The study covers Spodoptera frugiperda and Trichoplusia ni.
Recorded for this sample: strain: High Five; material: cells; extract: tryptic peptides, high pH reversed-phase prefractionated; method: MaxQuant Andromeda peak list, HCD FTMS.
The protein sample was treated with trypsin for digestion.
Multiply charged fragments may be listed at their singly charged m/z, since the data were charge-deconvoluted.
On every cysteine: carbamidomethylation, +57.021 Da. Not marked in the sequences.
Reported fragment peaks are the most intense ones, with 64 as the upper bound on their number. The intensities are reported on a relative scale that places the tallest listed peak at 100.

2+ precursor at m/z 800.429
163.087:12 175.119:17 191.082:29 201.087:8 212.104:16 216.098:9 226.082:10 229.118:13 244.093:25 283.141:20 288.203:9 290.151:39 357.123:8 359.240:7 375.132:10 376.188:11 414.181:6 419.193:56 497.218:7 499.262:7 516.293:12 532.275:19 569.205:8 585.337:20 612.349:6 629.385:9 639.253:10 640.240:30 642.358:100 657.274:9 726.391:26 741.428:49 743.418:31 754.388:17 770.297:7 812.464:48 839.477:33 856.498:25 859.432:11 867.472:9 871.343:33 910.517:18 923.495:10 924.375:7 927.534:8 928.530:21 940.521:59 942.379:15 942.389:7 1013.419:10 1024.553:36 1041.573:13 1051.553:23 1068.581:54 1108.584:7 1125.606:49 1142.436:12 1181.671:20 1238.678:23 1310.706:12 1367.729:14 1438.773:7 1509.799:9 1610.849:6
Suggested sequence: [Carbamyl]-FVELQQAVGPELAR - probable, 85%
Elemental formula: C71H114N20O22
Monoisotopic mass: 1598.8417 Da
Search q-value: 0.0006
Order not shown by the fragments: P10-E11, L12-A13
Ions assigned: 175.119 y(1), 359.240 y(3), 585.337 y(5), 642.358 y(6), 741.428 y(7), 812.464 y(8), 940.521 y(9), 1068.581 y(10), 1181.671 y(11), 1310.706 y(12), 191.082 b(1), 290.151 b(2), 419.193 b(3), 532.275 b(4), 859.432 b(7), 923.495 y(9)-NH3, 1051.553 y(10)-NH3, 163.087 a(1), 229.118 int(VE)